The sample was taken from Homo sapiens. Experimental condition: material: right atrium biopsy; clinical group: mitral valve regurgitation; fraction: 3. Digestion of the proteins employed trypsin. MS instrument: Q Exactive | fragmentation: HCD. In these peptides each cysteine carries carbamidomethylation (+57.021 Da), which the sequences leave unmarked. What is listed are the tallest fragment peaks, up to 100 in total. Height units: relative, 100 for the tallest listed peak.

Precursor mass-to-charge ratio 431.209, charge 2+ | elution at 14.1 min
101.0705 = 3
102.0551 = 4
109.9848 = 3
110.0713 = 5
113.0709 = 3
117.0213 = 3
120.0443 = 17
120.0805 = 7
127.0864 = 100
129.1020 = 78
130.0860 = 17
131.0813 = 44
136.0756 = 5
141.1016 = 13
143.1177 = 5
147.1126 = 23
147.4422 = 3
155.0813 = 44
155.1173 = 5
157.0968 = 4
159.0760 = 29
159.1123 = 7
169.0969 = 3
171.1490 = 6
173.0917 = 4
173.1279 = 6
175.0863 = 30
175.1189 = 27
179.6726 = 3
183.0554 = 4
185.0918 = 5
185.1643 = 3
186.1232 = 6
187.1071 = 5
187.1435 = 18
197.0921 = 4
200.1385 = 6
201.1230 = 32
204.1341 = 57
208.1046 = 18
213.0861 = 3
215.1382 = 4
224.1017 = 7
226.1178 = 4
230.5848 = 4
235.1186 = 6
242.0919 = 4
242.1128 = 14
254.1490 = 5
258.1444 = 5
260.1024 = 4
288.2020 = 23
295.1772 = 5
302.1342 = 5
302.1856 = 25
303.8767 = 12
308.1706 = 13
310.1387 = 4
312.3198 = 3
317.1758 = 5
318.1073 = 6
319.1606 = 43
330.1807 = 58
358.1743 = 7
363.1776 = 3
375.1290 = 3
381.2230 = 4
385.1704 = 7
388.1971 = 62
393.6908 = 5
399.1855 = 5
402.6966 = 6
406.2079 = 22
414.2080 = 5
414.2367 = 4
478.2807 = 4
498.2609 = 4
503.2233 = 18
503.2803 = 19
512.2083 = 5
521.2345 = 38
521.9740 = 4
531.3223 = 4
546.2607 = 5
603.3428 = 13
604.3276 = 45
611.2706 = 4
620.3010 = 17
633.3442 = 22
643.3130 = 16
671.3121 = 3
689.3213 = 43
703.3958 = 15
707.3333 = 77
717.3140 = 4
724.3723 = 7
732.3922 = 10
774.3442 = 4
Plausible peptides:
- GPSVDW(ox)GK (0.90)
Mods: oxidation on W6
Elemental formula: C38H56N10O13
Theoretical neutral mass: 860.4028 Da
Bond coverage: 7 of 7
Protein's organism: Homo sapiens
Neutral mass: 860.403 Da
Fragment annotation: 127.0864 (a2); 129.1020 (y1-H2O); 707.3333 (y6); 388.1971 (y3-H2O); 204.1341 (y2); 155.0813 (b2); 689.3213 (y6-H2O); 521.2345 (y4); 147.1126 (y1); 406.2079 (y3); 503.2233 (y4-H2O); 620.3010 (y5); 130.0860 (y1-NH3); 242.1128 (b3); 224.1017 (b3-H2O); 402.6966 (y7++); 186.1232 (y2-H2O); 302.1342 (int. SVD); 399.1855 (int. PSVD); 393.6908 (y7-H2O++); 187.1071 (y2-NH3); 375.1290 (int. DW(ox)G)